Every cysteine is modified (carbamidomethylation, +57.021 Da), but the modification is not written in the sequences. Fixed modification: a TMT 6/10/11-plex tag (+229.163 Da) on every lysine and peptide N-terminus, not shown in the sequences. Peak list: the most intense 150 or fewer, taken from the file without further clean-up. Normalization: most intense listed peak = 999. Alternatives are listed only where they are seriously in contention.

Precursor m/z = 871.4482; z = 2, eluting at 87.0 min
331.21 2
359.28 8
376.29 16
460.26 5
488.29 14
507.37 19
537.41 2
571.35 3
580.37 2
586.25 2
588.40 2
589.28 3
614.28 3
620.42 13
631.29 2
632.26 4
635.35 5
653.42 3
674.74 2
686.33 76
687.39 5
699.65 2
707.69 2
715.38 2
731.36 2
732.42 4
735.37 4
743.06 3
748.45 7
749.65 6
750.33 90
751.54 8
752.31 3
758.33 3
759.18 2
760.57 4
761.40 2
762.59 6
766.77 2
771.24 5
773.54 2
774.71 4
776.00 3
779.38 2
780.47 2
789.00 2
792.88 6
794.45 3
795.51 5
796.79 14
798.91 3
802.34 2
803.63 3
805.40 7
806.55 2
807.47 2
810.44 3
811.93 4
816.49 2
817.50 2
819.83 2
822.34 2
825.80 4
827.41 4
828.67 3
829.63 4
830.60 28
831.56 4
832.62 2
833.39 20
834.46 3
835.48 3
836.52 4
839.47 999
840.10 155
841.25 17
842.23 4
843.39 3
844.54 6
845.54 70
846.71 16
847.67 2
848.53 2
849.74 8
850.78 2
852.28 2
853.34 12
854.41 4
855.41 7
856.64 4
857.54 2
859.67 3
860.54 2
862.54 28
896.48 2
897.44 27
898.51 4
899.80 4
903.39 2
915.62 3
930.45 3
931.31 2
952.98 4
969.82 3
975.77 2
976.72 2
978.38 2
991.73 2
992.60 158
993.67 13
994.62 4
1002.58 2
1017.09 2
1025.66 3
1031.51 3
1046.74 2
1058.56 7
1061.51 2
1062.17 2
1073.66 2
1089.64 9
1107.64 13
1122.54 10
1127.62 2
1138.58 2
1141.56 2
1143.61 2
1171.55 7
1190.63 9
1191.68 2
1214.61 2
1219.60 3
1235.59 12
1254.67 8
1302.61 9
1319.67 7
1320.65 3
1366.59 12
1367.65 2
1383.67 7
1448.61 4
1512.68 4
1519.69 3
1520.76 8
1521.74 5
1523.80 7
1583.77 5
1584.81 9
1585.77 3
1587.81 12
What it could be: {"EEM(ox)DFPQLMK": "99%"}
Calculated mass: 1740.8832 Da
Precursor mass error: -0.8 ppm
Bonds covered: 2 of 9
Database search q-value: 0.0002
From protein: Eukaryotic translation initiation factor 3 subunit D (EIF3D, O15371)
Location: 172-181
Species: Homo sapiens
Precursor neutral mass: 1740.882 Da
Peak identities: y5 = 845.54; y6 = 992.60; b4 = 750.33; b5 = 897.44; parent-H2O^2 = 862.54; y5 isotope = 846.71; b5 isotope = 898.51; y6 isotope = 993.67

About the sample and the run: organism=Homo sapiens. Sample details: fraction: 2. Digested with trypsin. MS instrument: Orbitrap Fusion Lumos | fragmentation: CID. Fragment masses are of low resolution, good to about 0.5 m/z.